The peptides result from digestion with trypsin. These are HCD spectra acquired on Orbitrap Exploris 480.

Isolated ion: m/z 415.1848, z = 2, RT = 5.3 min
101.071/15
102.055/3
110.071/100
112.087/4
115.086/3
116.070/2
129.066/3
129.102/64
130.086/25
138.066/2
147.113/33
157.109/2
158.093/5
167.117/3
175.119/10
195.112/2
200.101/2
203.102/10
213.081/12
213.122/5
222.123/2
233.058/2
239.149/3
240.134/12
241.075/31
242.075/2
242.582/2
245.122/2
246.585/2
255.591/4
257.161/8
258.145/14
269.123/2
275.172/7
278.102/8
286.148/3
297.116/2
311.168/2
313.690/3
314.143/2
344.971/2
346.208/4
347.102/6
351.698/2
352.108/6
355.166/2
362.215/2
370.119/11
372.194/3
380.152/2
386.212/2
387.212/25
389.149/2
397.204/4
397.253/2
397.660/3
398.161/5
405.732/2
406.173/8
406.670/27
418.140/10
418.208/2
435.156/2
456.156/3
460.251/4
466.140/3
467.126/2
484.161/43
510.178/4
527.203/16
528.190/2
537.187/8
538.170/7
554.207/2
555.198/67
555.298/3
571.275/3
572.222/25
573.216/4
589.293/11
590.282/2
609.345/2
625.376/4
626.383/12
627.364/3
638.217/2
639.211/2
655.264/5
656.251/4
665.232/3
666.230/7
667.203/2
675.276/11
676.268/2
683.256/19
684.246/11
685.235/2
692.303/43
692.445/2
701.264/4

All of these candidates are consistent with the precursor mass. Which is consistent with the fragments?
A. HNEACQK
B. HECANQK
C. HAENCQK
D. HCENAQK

Result: D, HCENAQK. A count of matched b and y ions gives 6 for A, 8 for B, 6 for C and 13 for D.

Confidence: confident, 99%
Fragment matches:
110.071,imm(H)
555.198,b5
129.102,y1-H2O
692.303,y6
484.161,b4
147.113,y1
241.075,b2
406.670,precursor-NH3^2+
130.086,y1-NH3
683.256,b6
527.203,a5
101.071,imm(Q)
258.145,y2-NH3
213.081,a2
589.293,y5
675.276,y6-NH3
370.119,b3
418.140,internal-CENA
278.102,b5^2+
537.187,b5-H2O
257.161,y2-H2O
666.230,b6-NH3
538.170,b5-NH3
275.172,y2
352.108,b3-H2O
347.102,internal-CEN
655.264,a6
346.208,y3
460.251,y4
286.148,y5-H2O^2+
102.055,imm(E)
200.101,internal-AQ
242.582,b4^2+
233.058,internal-CE